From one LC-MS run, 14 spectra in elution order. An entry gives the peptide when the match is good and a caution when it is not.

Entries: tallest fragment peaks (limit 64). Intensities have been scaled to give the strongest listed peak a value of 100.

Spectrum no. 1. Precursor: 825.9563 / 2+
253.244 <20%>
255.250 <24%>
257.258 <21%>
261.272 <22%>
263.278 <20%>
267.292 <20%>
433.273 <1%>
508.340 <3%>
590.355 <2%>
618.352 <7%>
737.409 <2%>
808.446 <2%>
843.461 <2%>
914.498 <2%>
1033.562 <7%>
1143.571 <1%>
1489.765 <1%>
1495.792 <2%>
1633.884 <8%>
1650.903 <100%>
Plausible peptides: {"[+304.2071]-QGQPQAGGDGK[+304.2071]": 0.90}
Chemical formula: C57[13C]14H117N17[15N]4O23
Protein: Heterogeneous nuclear ribonucleoprotein U (Hnrnpu, A0A8C2MNN1)
Order not shown by the fragments: G2-Q3, P4-Q5, G7-D9, G10-K11
Peak identities: [(433.273, "b1"), (508.340, "y2"), (590.355, "a3"), (618.352, "b3"), (737.409, "y5"), (808.446, "y6"), (843.461, "b5"), (914.498, "b6"), (1033.562, "y8"), (1143.571, "b9"), (1650.903, "precursor")]

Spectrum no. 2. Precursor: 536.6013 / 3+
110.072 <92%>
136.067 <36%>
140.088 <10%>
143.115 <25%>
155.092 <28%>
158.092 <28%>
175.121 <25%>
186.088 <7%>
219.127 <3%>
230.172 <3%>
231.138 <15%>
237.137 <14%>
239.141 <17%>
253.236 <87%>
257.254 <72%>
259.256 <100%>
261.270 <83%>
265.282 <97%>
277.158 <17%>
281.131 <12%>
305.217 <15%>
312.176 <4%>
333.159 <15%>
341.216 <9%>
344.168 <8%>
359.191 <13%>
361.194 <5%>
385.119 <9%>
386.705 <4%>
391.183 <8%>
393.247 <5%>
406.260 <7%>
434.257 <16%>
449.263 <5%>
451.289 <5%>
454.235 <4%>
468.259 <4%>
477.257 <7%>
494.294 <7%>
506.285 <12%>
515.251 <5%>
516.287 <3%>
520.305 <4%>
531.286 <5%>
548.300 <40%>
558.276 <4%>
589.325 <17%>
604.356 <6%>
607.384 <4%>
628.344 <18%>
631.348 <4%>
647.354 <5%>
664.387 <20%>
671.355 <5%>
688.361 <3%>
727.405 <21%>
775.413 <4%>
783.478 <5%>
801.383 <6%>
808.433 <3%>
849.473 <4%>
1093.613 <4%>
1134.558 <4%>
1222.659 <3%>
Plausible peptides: {"[+304.2071]-ENM[+15.9949]GQGIM[+15.9949]VHR": 0.95}
Chemical formula: C59[13C]7H111N19[15N]2O21S2
Order not shown by the fragments: M3-G6, M8-V9
Peak identities: [(110.072, "immonium H"), (158.092, "y1-NH3"), (175.121, "y1"), (312.176, "y2"), (406.260, "a1"), (434.257, "b1"), (520.305, "a2"), (548.300, "b2"), (558.276, "y4"), (664.387, "y6-CH4SO"), (671.355, "y5"), (688.361, "b4-CH4SO")]

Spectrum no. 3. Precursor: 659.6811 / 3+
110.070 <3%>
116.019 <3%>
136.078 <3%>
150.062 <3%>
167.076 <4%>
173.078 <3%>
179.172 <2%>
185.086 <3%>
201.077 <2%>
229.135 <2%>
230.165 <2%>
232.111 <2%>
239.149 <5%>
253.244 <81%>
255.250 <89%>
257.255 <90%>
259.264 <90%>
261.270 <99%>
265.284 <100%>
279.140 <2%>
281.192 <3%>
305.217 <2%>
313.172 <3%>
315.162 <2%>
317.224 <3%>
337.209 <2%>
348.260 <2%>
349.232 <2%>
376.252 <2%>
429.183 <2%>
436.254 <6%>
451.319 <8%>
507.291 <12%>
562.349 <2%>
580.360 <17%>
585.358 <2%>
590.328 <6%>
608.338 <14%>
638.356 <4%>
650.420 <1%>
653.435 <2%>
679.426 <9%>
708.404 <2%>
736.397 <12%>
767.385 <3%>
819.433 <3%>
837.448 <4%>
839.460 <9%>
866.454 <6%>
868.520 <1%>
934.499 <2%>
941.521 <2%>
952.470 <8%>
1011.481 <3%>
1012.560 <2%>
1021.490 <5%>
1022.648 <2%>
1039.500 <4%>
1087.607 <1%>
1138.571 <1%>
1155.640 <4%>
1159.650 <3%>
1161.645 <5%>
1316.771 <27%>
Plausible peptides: {"[+304.2071]-MATQTDSVC[+57.0215]VEK[+304.2071]": 0.90}
Chemical formula: C70[13C]14H143N17[15N]4O28S2
Order not shown by the fragments: none
Peak identities: [(436.254, "b1"), (451.319, "y1"), (507.291, "b2"), (562.349, "y2-H2O"), (580.360, "y2"), (590.328, "b3-H2O"), (608.338, "b3"), (679.426, "y3"), (708.404, "a4"), (736.397, "b4"), (819.433, "b5-H2O"), (837.448, "b5"), (839.460, "y4"), (952.470, "b6"), (1021.490, "b7-H2O"), (1039.500, "b7"), (1138.571, "b8")]

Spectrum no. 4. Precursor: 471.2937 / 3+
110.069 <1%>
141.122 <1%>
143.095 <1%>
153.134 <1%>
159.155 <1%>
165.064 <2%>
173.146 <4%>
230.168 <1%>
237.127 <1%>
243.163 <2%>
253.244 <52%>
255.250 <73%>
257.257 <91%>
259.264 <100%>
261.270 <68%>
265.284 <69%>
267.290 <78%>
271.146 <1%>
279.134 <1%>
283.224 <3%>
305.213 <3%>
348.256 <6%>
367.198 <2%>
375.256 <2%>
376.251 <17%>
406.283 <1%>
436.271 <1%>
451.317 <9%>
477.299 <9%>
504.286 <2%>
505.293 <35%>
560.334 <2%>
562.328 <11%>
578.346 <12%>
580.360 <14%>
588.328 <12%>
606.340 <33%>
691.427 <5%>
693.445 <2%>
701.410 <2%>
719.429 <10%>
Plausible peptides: {"[+304.2071]-AETIIEK[+304.2071]": 0.99}
Chemical formula: C51[13C]14H112N10[15N]4O19
Protein: Carboxypeptidase (Scpep1, G3H1D5)
Order not shown by the fragments: none
Peak identities: [(305.213, "whole tag"), (348.256, "a1"), (376.251, "b1"), (451.317, "y1"), (477.299, "a2"), (505.293, "b2"), (578.346, "a3"), (580.360, "y2"), (588.328, "b3-H2O"), (606.340, "b3"), (691.427, "a4"), (693.445, "y3"), (701.410, "b4-H2O"), (719.429, "b4")]

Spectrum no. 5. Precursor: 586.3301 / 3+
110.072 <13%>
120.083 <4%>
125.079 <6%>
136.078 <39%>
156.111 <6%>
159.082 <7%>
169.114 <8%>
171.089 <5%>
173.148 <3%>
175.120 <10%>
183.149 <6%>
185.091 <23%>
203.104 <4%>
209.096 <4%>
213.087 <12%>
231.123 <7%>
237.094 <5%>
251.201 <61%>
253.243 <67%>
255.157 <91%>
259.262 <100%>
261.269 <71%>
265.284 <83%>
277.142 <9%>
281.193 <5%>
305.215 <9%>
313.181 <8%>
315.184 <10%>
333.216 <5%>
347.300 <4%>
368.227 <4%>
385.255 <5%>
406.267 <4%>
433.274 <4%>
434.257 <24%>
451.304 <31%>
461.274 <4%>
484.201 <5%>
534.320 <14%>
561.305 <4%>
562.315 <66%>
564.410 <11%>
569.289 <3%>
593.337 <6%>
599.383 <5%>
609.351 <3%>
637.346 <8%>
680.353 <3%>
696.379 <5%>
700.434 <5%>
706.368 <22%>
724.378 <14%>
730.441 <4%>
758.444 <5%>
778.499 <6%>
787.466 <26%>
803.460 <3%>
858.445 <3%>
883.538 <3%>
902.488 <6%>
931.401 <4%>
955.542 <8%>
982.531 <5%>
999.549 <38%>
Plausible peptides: {"[+304.2071]-EQPVPDSTTLPLR": 0.99}
Chemical formula: C71[13C]7H130N18[15N]2O25
Order not shown by the fragments: P3-V4, T9-L10, P11-L12
Peak identities: [(175.120, "y1"), (305.215, "whole tag"), (368.227, "y3-NH3"), (385.255, "y3"), (406.267, "a1"), (434.257, "b1"), (534.320, "a2"), (562.315, "b2"), (599.383, "y5"), (700.434, "y6"), (730.441, "a4"), (758.444, "b4"), (787.466, "y7"), (902.488, "y8"), (982.531, "y9-NH3"), (999.549, "y9")]

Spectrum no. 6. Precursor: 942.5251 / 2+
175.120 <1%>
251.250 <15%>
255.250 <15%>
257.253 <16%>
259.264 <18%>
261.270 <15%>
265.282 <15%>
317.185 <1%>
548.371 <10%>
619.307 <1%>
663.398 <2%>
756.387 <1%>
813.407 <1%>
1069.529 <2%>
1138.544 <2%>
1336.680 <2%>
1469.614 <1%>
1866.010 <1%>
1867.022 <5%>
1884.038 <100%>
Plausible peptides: {"[+304.2071]-LMSENQTIDPK[+304.2071]": 0.60}
Peak identities: [(548.371, "y2"), (663.398, "y3"), (1336.680, "b9"), (1884.038, "precursor")]

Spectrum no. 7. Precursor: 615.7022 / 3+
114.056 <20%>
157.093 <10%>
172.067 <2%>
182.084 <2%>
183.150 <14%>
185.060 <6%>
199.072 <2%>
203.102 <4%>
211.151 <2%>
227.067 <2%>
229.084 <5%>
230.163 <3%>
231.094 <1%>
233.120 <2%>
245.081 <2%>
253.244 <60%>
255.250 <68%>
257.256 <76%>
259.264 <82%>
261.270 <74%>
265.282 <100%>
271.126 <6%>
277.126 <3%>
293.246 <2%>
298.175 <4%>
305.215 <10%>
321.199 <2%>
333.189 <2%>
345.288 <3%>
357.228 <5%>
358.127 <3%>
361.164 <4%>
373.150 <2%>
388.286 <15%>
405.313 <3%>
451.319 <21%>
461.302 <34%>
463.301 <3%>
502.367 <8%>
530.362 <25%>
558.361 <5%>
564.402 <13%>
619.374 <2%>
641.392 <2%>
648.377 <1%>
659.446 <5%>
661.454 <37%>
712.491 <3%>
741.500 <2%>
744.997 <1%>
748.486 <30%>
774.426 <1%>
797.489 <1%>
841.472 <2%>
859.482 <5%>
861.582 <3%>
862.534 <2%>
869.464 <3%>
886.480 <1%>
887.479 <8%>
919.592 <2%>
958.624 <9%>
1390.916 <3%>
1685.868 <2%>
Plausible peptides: {"[+42.0106]-ADEPK[+304.2071]PISPLK[+304.2071]": 0.99}
Chemical formula: C72[13C]14H143N15[15N]4O24
Order not shown by the fragments: none
Peak identities: [(114.056, "b1"), (229.084, "b2"), (305.215, "whole tag"), (358.127, "b3"), (451.319, "y1"), (564.402, "y2"), (661.454, "y3"), (748.486, "y4"), (859.482, "a5"), (861.582, "y5"), (869.464, "b5-H2O"), (887.479, "b5"), (958.624, "y6"), (1390.916, "y7")]

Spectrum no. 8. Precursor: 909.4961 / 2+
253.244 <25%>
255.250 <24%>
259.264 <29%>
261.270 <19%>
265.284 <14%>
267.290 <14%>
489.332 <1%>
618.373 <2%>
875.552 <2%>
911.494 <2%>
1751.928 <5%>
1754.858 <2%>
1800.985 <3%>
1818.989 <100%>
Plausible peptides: {"[+304.2071]-LAEPC[+57.0215]IYESK[+304.2071]": 0.60}
Peak identities: [(489.332, "b2"), (618.373, "b3")]

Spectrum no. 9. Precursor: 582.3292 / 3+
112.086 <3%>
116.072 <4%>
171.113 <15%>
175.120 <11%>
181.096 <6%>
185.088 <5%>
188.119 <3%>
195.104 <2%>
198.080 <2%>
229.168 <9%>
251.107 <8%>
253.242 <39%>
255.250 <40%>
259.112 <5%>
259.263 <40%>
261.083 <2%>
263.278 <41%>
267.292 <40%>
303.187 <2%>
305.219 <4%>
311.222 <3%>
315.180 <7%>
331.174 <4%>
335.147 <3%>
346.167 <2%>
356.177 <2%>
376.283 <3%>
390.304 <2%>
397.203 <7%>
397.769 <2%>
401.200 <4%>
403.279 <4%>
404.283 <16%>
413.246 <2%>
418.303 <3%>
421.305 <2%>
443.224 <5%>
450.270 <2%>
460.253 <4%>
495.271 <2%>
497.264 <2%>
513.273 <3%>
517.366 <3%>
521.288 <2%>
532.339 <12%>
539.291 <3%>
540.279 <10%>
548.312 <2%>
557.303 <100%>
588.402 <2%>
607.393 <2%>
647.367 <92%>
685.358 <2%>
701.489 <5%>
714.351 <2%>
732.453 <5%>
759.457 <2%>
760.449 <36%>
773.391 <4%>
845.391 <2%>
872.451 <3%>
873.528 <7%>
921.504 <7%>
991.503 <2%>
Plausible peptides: {"[+304.2071]-VQDILVTDPPTSR": 0.99}
Chemical formula: C70[13C]7H130N18[15N]2O25
Order not shown by the fragments: T7-D8, P10-S12
Peak identities: [(112.086, "immonium R-NH3"), (175.120, "y1"), (346.167, "y3-NH3"), (376.283, "a1"), (404.283, "b1"), (443.224, "y4-NH3"), (460.253, "y4"), (532.339, "b2"), (539.291, "y5-H2O"), (540.279, "y5-NH3"), (557.303, "y5"), (647.367, "b3"), (732.453, "a4"), (760.449, "b4"), (773.391, "y7"), (872.451, "y8"), (873.528, "b5")]

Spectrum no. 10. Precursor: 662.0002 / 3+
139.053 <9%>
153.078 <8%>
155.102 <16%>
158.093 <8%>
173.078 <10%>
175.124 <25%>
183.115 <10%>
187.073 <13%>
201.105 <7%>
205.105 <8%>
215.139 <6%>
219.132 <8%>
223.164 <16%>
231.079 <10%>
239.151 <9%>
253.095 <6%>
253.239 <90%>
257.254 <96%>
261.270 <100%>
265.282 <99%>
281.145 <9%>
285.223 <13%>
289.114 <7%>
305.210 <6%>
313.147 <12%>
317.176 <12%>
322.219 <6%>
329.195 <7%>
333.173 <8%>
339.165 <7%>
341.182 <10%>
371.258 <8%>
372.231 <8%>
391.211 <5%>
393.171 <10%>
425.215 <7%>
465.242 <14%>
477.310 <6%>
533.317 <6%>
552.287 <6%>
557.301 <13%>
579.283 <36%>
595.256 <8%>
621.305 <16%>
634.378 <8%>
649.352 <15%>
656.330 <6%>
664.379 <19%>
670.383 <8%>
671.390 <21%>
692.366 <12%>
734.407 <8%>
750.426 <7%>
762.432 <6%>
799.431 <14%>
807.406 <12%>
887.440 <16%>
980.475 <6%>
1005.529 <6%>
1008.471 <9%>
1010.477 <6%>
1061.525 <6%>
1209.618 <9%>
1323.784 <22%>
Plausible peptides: {"[+304.2071]-C[+57.0215]NLDGSGLEIIDAM[+15.9949]R": 0.90}
Chemical formula: C75[13C]7H139N21[15N]2O29S2
Order not shown by the fragments: G5-G7, L8-I10, I11-R15
Peak identities: [(158.093, "y1-NH3"), (465.242, "b1"), (557.301, "y5-CH4SO"), (579.283, "b2"), (621.305, "y5"), (656.330, "precursor-NH3+++"), (664.379, "a3"), (670.383, "y6-CH4SO"), (692.366, "b3"), (799.431, "y7-CH4SO"), (807.406, "b4"), (980.475, "a7"), (1008.471, "b7")]

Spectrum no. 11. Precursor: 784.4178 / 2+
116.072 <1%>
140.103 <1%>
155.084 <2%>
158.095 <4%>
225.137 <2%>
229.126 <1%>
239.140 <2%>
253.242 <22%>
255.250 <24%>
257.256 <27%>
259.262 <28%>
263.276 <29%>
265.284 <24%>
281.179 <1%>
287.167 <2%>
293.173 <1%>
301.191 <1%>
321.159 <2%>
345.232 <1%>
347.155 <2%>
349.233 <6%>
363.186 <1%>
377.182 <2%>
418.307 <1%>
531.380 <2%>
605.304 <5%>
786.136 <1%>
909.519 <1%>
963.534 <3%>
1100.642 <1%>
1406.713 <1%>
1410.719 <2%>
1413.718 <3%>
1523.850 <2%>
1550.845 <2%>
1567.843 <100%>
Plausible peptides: {"[+304.2071]-LLSTEDIEGMR": 0.90}
Chemical formula: C60[13C]7H115N15[15N]2O23S
Order not shown by the fragments: L1-L2, S3-D6, I7-E8, G9-R11
Peak identities: [(158.095, "y1-NH3"), (363.186, "y3"), (531.380, "b2"), (605.304, "y5"), (963.534, "b6")]

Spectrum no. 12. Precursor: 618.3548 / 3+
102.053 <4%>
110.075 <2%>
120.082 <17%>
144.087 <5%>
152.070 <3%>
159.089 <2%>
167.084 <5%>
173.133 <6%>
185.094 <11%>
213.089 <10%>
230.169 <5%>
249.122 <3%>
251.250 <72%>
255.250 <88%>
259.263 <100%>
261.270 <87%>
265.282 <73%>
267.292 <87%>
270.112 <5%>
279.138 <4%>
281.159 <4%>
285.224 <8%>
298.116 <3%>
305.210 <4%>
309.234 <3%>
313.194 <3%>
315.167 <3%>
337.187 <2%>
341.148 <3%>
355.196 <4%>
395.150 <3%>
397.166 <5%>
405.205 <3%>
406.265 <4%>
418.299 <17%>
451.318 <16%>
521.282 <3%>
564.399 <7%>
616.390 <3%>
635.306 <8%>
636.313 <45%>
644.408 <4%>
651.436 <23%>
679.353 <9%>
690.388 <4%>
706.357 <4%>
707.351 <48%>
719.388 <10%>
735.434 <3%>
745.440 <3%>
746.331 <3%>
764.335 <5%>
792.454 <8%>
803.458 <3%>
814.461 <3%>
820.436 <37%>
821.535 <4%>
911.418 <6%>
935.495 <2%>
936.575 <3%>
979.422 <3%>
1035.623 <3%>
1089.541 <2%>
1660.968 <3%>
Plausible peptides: {"[+304.2071]-TDDALPDGLSLK[+304.2071]": 0.99}
Chemical formula: C69[13C]14H139N15[15N]4O27
Protein: RING finger protein 214 (Rnf214, G3IAK3)
Order not shown by the fragments: none
Peak identities: [(406.265, "b1"), (451.318, "y1"), (521.282, "b2"), (564.399, "y2"), (636.313, "b3"), (651.436, "y3"), (679.353, "a4"), (707.351, "b4"), (820.436, "b5"), (821.535, "y5"), (936.575, "y6"), (1089.541, "b8")]

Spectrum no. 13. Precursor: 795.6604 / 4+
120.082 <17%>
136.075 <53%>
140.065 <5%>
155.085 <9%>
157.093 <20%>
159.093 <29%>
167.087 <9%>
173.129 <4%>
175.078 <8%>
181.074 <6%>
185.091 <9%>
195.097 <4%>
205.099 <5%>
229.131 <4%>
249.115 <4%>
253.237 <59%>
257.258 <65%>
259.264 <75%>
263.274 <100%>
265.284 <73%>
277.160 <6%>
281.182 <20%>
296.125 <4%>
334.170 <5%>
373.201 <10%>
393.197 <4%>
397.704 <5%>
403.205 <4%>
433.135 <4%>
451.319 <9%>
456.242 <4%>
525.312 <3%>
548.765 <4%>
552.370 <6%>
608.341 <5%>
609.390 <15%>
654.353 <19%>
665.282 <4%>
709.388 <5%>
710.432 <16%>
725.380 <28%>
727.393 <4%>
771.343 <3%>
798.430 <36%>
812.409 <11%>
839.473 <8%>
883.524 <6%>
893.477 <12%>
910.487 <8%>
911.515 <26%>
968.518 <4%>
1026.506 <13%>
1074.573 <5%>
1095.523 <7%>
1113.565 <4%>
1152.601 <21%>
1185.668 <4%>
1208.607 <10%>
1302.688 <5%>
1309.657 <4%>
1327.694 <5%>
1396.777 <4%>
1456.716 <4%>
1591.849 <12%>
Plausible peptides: {"[+304.2071]-GYEASVDSLTFGAVTGPAPSEETGTK[+304.2071]": 0.90}
Chemical formula: C127[13C]14H221N29[15N]4O49
Protein: Protein-glutamine gamma-glutamyltransferase 2 (Tgm2, G3GXZ0)
Order not shown by the fragments: G1-E3, V6-D7, S8-T10, F11-A18, P19-S20
Peak identities: [(120.082, "immonium F"), (136.075, "immonium Y"), (451.319, "y1"), (552.370, "y2"), (609.390, "y3"), (654.353, "b3"), (710.432, "y4"), (725.380, "b4"), (812.409, "b5"), (839.473, "y5"), (893.477, "b6-H2O"), (968.518, "y6"), (1026.506, "b7"), (1095.523, "b8-H2O"), (1152.601, "y8"), (1208.607, "b9-H2O"), (1302.688, "y10-H2O"), (1309.657, "b10-H2O"), (1327.694, "b10"), (1456.716, "b11-H2O")]

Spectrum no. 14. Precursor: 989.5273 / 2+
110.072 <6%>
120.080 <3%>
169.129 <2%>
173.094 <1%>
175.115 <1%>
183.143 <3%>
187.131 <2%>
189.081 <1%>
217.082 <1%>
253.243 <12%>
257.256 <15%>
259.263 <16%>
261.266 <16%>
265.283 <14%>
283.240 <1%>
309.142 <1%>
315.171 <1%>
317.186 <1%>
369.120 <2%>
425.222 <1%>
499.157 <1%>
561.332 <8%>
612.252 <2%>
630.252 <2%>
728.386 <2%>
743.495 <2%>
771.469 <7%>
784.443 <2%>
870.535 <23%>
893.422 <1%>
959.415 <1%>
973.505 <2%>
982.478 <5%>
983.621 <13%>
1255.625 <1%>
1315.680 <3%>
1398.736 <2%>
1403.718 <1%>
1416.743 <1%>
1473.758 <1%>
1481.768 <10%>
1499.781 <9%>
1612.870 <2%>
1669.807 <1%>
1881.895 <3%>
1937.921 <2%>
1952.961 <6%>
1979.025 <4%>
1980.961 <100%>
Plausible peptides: {"[+304.2071]-GAQPLVIC[+57.0215]DGTTLSEL": 0.90}
Chemical formula: C79[13C]7H145N19[15N]2O29S
Protein: Bombesin receptor-activated protein C6orf89 homolog isoform X1 (C1H6orf89, A0A9J7JAN4)
Order not shown by the fragments: G1-Q3, P4-L5, C8-T11, T12-L16
Peak identities: [(561.332, "b3"), (771.469, "b5"), (870.535, "b6"), (983.621, "b7"), (1398.736, "b11-H2O"), (1416.743, "b11"), (1499.781, "b12-H2O"), (1612.870, "b13-H2O")]

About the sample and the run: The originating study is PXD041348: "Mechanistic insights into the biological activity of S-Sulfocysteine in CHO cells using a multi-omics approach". Species: Cricetulus griseus. Recorded for this sample: run type: fraction series; strain: CHO-K1 GS; material: cells; extract: tryptic peptides, high pH reversed-phase fraction; fraction: fraction 2. Proteins were proteolysed with trypsin. Data acquired on timsTOF Pro.